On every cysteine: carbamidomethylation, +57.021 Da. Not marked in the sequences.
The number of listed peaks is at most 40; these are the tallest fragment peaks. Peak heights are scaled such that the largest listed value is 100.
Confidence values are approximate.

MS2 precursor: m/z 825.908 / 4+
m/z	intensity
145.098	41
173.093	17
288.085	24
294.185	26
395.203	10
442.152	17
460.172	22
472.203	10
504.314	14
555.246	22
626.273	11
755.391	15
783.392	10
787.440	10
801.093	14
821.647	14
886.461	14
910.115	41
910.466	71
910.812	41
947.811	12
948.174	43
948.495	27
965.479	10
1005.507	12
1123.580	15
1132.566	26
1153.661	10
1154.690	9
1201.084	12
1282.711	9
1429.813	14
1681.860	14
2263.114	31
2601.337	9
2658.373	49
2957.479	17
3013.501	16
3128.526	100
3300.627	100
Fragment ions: {"145.098": "a2", "173.093": "b2", "288.085": "internal DGD", "294.185": "y2", "395.203": "internal GTVH", "442.152": "b5-H2O", "460.172": "b5", "504.314": "y4", "555.246": "b6-H2O", "626.273": "b7-H2O", "787.440": "y7", "821.647": "parent-NH3 4+", "886.461": "y23 3+", "910.115": "y24 3+", "947.811": "y25 3+", "965.479": "b27 3+", "1123.580": "y19-NH3 2+", "1153.661": "y10", "1282.711": "y11", "1429.813": "y12", "1681.860": "y14", "2263.114": "y19", "3013.501": "y27", "3128.526": "y28", "3300.627": "parent"}
Call: TADGDLAGTVHPQLQDHDFEPLRPGEPIFK
Certainty: 0.90
Theoretical neutral mass: 3299.6211 Da
Explained intensity: 63%
Bond coverage: 14 of 29
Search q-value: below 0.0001

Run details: Digest: trypsin.